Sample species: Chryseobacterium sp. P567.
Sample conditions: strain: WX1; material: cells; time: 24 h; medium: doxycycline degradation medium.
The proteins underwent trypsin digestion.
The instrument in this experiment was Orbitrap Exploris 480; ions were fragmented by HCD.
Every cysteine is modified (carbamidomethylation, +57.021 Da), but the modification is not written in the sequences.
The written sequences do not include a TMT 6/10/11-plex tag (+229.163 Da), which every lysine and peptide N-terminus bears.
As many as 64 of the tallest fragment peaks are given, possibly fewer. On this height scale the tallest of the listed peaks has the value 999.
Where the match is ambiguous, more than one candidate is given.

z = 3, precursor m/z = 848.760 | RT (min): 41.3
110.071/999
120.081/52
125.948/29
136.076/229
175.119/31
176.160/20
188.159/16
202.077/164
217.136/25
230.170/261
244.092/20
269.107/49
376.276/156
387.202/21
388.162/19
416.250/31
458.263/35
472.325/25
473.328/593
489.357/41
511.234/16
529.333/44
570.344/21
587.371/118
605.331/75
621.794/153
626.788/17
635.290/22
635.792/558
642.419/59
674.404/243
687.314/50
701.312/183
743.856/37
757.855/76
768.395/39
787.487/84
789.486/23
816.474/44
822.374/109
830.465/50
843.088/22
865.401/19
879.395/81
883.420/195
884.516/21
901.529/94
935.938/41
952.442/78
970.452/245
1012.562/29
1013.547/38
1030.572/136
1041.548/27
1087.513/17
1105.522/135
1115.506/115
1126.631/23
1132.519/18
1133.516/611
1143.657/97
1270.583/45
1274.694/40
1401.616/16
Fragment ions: y1 at 376.276 | y2 at 473.328 | y3 at 587.371 | y4 at 674.404 | y5 at 787.487 | y6 at 901.529 | y7 at 1030.572 | y8 at 1143.657 | y9 at 1274.694 | b2 at 458.263 | b3 at 605.331 | b4 at 768.395 | b5 at 883.420 | b6 at 970.452 | b7 at 1133.516 | b8 at 1270.583 | b8²⁺ at 635.792 | b9 at 1401.616 | b9²⁺ at 701.312 | b10²⁺ at 757.855 | b11²⁺ at 822.374 | b12²⁺ at 879.395 | b13²⁺ at 935.938 | y3-NH3 at 570.344 | y7-H2O at 1012.562 | y7-NH3 at 1013.547 | y8-NH3 at 1126.631 | b6-H2O at 952.442 | b7-H2O at 1115.506 | b8-H2O²⁺ at 626.788 | a7 at 1105.522 | parent-NH3³⁺ at 843.088 | int EN at 244.092 | int HM at 269.107 | int SYH at 388.162 | int HMIE at 511.234 | imm. H at 110.071 | imm. F at 120.081 | imm. Y at 136.076 | cleaved tag at 230.170
Match: PMFYDSYHMIENLSNPK
Match confidence: near certain
Chemical formula: C110[13C]8H176N24[15N]2O32S2
Share of listed intensity explained: 86%
Cleavages seen: 15 of 16
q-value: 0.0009
Measured neutral mass: 2543.258 Da
Residues the ladder does not order: P1-M2